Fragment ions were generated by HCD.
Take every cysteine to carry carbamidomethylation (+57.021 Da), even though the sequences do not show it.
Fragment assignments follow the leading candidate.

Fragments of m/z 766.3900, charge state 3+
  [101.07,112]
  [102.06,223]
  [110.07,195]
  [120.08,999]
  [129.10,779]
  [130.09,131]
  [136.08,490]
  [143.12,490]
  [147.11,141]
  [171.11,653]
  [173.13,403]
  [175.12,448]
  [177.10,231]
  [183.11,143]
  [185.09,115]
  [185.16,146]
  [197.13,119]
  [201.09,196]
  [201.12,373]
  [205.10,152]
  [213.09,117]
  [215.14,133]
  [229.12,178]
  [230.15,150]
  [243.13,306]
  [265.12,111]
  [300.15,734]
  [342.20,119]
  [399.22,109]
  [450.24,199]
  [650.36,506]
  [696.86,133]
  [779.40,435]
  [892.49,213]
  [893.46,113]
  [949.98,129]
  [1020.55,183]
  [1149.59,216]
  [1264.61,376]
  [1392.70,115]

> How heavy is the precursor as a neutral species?
The calculation (m/z − 1.00728) × 3 returns 2296.148 Da.

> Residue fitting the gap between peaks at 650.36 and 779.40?
Taking the difference yields 129.04, in agreement with glutamate (E), residue mass 129.04.

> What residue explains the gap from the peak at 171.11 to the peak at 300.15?
The spacing of 129.04 matches glutamate (E), whose residue mass is 129.04.

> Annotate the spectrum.
175.12: y(1) +R
450.24: y(3) +FQ
650.36: y(5) +SL
779.40: y(6) +E
892.49: y(7) +L
1020.55: y(8) +Q
1149.59: y(9) +E
1264.61: y(10) +D
1392.70: y(11) +K
696.86: y(11)^2+
949.98: y(15)^2+
171.11: b(2) +VA
300.15: b(3) +E
399.22: b(4) +V
143.12: a(2)
173.13: int(SL-CO)
183.11: int(SL-H2O)
201.09: int(AE)
201.12: int(SL)
215.14: int(LE-CO)
229.12: int(EV)
230.15: int(TK)
243.13: int(LE)
265.12: int(YT)
342.20: int(EVL)
101.07: Imm-Q
102.06: Imm-E
120.08: Imm-F
136.08: Imm-Y

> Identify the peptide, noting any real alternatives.
VAEVLEYTKDEQLESLFQR, 99%

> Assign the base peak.
m/z 120.08 is identified as Imm-F, representing the immonium ion of phenylalanine.

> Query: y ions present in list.
y1, y3, y5, y6, y7, y8, y9, y10, y11 and y15.

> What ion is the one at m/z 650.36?
The peak at m/z 650.36 is the ion y(5), which here means the last 5 residues (SLFQR), charge 1+.